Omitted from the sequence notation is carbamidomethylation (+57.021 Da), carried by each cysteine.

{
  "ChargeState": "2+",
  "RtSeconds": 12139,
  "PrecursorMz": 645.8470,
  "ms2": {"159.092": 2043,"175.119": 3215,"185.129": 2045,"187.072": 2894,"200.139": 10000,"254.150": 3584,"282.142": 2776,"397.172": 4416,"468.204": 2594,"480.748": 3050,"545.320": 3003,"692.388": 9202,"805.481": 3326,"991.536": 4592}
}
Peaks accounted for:
- 175.119: y1+
- 545.320: y4+
- 692.388: y5+
- 805.481: y6+
- 991.536: y8+
- 187.072: b2+
- 282.142: b3-H2O+
- 397.172: b4-H2O+
- 185.129: internal-AL
- 159.092: imm W
Leading candidate: EGIDALFAWLR [99%]
Elemental formula: C61H91N15O16
Monoisotopic mass: 1289.6768 Da
Error: +2.0 ppm
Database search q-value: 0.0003
Organism: Pseudomonas aeruginosa
Order not fixed by the main ion series: E1-G2, D4-A5, A8-L10

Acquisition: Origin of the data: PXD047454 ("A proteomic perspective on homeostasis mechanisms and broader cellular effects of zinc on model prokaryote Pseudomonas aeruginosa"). The sample was prepared from Pseudomonas aeruginosa PAO1. Sample conditions: material: cells; medium: M9 minimal medium; time: 16 h (mid-log phase). Enzymatic digestion was performed using trypsin. Instrument = Q Exactive.